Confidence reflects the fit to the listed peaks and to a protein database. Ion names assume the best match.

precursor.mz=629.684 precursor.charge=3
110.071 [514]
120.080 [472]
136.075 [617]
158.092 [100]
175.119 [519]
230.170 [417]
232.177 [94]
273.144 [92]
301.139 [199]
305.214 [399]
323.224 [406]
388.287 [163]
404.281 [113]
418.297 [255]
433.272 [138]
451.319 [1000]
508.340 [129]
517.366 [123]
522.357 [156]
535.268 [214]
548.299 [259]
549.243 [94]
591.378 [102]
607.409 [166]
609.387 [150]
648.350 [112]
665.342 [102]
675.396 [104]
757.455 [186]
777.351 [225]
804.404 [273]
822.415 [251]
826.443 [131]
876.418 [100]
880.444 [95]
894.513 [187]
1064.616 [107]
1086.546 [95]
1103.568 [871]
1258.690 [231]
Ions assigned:
y1 +R	175.119
y6	757.455
y7 +H	894.513
y9 +GL	1064.616
b1 +(+304.21)-Q	433.272
b2 +D	548.299
b5 +FQG	880.444
y1-NH3	158.092
imm H	110.071
imm F	120.080
whole tag	305.214
Best candidate: (+304.21)-QDFQGLHNELLLR
Match probability: 0.99
Mods: a TMTpro tag on the N-terminus
Elemental formula: C78[13C]7H136N22[15N]2O24
Monoisotopic mass: 1886.0335 Da
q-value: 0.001
Source protein: Serine/threonine-protein kinase ATR (Atr, Q9JKK8)
Taxon: Mus musculus
Observed mass: 1886.030 Da
Order taken from the database: F3-Q4, N8-L12

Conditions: Origin (species): Mus musculus. Conditions of this sample: material: chondrocytes; extract: total protein (unenriched); fraction: 03. Digestion of the proteins employed trypsin. The spectra were recorded on Orbitrap Fusion Lumos.